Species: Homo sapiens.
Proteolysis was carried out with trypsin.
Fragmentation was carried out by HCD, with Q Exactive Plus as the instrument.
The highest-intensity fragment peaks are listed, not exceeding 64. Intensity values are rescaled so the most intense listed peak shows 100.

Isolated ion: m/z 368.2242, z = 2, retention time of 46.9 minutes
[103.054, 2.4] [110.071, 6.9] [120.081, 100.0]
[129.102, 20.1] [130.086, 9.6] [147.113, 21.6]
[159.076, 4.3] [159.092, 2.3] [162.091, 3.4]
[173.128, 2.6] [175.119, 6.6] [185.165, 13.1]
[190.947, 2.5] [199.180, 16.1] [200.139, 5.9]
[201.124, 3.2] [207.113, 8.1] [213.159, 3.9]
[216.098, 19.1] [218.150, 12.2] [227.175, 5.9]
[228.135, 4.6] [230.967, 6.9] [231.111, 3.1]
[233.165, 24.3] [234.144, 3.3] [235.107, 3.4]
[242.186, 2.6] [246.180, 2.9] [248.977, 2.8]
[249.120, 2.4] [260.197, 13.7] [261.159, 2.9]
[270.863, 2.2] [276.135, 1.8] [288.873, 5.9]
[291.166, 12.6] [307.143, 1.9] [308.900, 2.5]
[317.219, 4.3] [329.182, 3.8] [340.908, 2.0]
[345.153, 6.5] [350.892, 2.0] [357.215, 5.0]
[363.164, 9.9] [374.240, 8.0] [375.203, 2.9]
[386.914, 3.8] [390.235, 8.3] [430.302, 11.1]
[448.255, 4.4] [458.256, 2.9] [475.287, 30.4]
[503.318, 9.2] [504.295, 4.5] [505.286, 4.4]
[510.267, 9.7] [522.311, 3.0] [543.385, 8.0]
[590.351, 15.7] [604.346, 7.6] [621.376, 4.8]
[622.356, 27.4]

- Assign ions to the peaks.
  120.08: F immonium
129.10: y1-H2O
130.09: y1-NH3
147.11: y1
216.10: int. AGS
233.17: a2
234.14: y2
261.16: b2
291.17: y3
329.18: int. IAGS
374.24: b3
458.26: y5-NH3
475.29: y5
604.35: y6-H2O
622.36: y6

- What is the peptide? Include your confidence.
  1. IFIAGSK	90%
2. FLALGSK	5%
Different peptides fit this precursor.

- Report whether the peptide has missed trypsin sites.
  No missed cleavages.

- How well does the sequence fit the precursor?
  Theoretical m/z 368.2236; mass error +1.6 ppm.